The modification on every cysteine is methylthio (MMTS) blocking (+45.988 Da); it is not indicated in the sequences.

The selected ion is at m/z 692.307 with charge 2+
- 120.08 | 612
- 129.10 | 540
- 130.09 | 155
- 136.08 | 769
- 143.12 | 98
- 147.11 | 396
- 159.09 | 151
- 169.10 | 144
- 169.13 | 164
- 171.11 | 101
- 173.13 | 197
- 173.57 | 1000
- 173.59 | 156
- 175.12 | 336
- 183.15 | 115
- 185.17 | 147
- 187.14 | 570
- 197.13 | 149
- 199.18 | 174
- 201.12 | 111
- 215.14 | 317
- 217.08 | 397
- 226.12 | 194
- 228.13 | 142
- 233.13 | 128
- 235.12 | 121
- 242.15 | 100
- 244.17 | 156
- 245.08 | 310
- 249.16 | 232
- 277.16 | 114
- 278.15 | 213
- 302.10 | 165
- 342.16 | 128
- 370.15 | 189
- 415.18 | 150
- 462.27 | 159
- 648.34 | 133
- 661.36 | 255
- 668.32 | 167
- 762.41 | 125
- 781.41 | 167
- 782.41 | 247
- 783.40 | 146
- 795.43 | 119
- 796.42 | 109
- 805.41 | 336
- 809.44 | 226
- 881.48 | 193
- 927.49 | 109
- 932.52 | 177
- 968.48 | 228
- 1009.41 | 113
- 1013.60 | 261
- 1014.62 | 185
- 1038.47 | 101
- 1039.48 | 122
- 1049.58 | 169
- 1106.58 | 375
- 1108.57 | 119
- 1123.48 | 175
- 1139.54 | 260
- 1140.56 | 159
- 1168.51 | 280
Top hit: DEGNYLDDALMK
Reliability: very strong, 99%
Other candidates: -
Formula: C58H90N14O23S
Theoretical neutral mass: 1382.6024 Da
Intensity explained: 28%
Source protein: Annexin A4 (Anxa4, P97429)
Precursor neutral mass: 1382.599 Da
Fragment ions: y1 = 147.11, y2 = 278.15, y4 = 462.27, y7 = 805.41, y8 = 968.48, y10 = 1139.54, b2 = 245.08, b3 = 302.10, y1-H2O = 129.10, y1-NH3 = 130.09, a2 = 217.08, internal-LDDA = 415.18, imm(Y) = 136.08

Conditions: The sample material stems from Mus musculus. Sample details: material: lacrimal gland; strain: BALB/c; health: healthy control; time: 38 weeks of age; extract: urea lysate, S-Trap tryptic digest. Digest: trypsin. Fragmentation was carried out by HCD, with Orbitrap Fusion ETD as the instrument.